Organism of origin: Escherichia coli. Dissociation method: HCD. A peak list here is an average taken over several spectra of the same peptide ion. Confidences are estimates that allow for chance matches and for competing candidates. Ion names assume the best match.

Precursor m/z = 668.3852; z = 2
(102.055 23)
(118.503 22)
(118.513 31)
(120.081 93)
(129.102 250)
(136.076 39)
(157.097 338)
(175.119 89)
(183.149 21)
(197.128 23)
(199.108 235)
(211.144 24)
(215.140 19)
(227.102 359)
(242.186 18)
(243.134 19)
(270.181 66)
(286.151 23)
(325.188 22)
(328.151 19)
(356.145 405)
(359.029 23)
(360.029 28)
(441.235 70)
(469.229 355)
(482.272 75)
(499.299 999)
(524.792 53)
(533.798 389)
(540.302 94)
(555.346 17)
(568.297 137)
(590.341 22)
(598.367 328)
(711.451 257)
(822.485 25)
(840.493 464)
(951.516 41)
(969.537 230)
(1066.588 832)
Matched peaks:
E immonium	102.055
a1+	129.102
b1+	157.097
y1+	175.119
internal IP-CO	183.149
internal VP	197.128
internal PE-CO	199.108
internal IP	211.144
internal EL-CO	215.140
internal PE	227.102
a2+	242.186
internal EL	243.134
b2+	270.181
y2-NH3+	286.151
internal PVQ	325.188
internal PEE	356.145
internal IPEE	469.229
y4-NH3+	482.272
y4+	499.299
y9-H2O++	524.792
y9++	533.798
internal PEELV	568.297
y10++	590.341
y5+	598.367
y6+	711.451
y7-H2O+	822.485
y7+	840.493
y8-H2O+	951.516
y8+	969.537
y9+	1066.588
Candidate: [Carbamyl]-LIPEELVPVQR
Match confidence: 0.99
Formula: C60H102N16O18 | Theoretical neutral mass: 1334.7558 Da | Backbone bonds with an ion: 8 of 10 | Protein match: Catalase HPII (katE, P21179) | Protein positions: 359-369 | Organism: Escherichia coli | Residues the ladder does not order: P8-Q10